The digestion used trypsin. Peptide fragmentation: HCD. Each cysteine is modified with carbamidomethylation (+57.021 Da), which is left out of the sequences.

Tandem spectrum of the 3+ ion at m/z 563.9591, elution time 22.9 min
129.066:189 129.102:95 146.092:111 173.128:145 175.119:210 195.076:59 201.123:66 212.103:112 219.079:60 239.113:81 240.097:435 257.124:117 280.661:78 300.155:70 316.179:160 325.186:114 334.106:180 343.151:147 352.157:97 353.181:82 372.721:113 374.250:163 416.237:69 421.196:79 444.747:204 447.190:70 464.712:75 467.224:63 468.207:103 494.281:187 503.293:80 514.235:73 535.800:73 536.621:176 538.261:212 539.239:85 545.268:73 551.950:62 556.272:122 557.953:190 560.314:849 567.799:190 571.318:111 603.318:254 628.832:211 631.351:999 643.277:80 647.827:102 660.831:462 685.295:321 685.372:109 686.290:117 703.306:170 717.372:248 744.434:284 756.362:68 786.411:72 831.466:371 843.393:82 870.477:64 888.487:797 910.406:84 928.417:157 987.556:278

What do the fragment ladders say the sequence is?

Precursor m/z 563.9591, charge 3+, neutral mass 1688.855 Da.

y-ion series, C-terminus onward, starting at 19.018 (water plus a proton):
y1 175.119: +156.101 = R
y3 374.250: +199.131 = a gap (could be A + K, in either order)
y4 503.293: +129.043 = E
y5 560.314: +57.021 = G
y6 631.351: +71.037 = A
y7 744.434: +113.083 = L/I
y8 831.466: +87.032 = S
y9 888.487: +57.021 = G
y10 987.556: +99.069 = V
From the last y ion up to MH+: 702.31 = unidentified residues

b series from the N-terminal end, starting value H+ (1.007):
b2 257.124: +256.117 = possibly Q + Q
b 556.272: +299.148 = a gap (could be L/I + W, in either order)
b 703.306: +147.034 = M(+15.99)

These singly charged ions give only part of the sequence: <gap 256.117><gap 299.148>M(+15.99)VGSLAGE<gap 199.131>R. Mass does not tell L from I, so L stands for either.

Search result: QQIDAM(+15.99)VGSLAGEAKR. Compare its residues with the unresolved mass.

The gap of 256.117 is QQ, calculated 256.117.
The gap of 299.148 is IDA, calculated 299.148.
The gap of 199.131 is AK, calculated 199.132.
Its calculated mass is 1688.852 Da, and the precursor gives 1688.855.

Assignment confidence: near certain
Peak assignments:
631.351,y6
560.314,y5
888.487,y9
660.831,y13++
240.097,b2-NH3
831.466,y8
685.295,b6-H2O
744.434,y7
987.556,y10
603.318,y12++
717.372,y14++
538.261,b5-H2O
628.832,y13-CH4SO++
175.119,y1
444.747,y9++
557.953,precursor-H2O+++
567.799,y11++
129.066,internal AG
494.281,y10++
334.106,internal DAM(+15.99)
703.306,b6
374.250,y3
316.179,y6++
928.417,b9-H2O
173.128,internal SL-CO
556.272,b5
257.124,b2
372.721,y7++
571.318,y12-CH4SO++
685.372,y14-CH4SO++
468.207,b4-NH3
539.239,b5-NH3
353.181,b3-NH3
239.113,b2-H2O
503.293,y4
280.661,y5++
535.800,y11-CH4SO++
447.190,internal IDAM(+15.99)
300.155,internal IDA
416.237,y8++
201.123,internal SL
870.477,y9-H2O
467.224,b4-H2O
219.079,internal AM(+15.99)